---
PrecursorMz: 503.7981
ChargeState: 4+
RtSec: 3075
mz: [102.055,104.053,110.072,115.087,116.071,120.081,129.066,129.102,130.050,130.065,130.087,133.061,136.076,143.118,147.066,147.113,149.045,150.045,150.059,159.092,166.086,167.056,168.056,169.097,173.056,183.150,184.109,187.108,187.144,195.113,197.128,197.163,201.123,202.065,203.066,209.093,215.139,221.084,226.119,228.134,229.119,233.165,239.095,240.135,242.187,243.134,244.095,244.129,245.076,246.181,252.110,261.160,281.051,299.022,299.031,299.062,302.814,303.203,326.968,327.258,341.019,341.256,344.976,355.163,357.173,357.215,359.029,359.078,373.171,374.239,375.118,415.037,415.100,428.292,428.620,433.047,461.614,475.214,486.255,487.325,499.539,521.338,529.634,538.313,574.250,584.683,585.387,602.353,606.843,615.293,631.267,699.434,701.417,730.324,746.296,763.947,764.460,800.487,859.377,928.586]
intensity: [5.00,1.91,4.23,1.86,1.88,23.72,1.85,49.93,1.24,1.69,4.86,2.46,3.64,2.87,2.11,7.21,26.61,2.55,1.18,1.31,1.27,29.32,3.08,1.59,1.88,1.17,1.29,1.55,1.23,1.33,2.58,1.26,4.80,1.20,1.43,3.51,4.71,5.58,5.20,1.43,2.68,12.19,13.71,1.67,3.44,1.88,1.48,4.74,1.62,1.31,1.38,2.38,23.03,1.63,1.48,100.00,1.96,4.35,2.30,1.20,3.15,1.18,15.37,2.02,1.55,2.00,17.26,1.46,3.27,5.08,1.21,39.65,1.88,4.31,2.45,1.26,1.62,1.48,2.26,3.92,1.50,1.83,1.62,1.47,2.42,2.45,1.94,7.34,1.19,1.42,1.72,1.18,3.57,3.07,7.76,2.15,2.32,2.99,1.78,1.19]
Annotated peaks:
ion	m/z
y1-H2O	129.102
y6	602.353
y1	147.113
b2-H2O	226.119
y4	374.239
E immonium	102.055
y1-NH3	130.087
b2	244.129
y3	303.203
y12(3+)	428.292
y5	487.325
y7	701.417
b3	373.171
b6	730.324
y8	800.487
b4	486.255
y14(2+)	763.947
b3-H2O	355.163
y4-NH3	357.215
y11(2+)	585.387
y10(2+)	521.338
precursor-NH3(4+)	499.539
b5	615.293
y2	246.181
b10(2+)	606.843
y9	928.586
y13(2+)	699.434
Candidate sequences:
  DKEIEDLKIKVVDLAGVK (confidence 90%)
PTMs: none
Theoretical neutral mass: 2011.1565 Da
Precursor error: +3.4 ppm
Share of listed intensity explained: 24%
Backbone bonds with an ion: 16 of 17
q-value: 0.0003
Observed mass: 2011.163 Da

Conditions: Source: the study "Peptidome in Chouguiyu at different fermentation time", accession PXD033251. The sample comes from Siniperca chuatsi. The peptides were not produced by a protease digestion step. Spectra were recorded on Q Exactive HF using HCD fragmentation.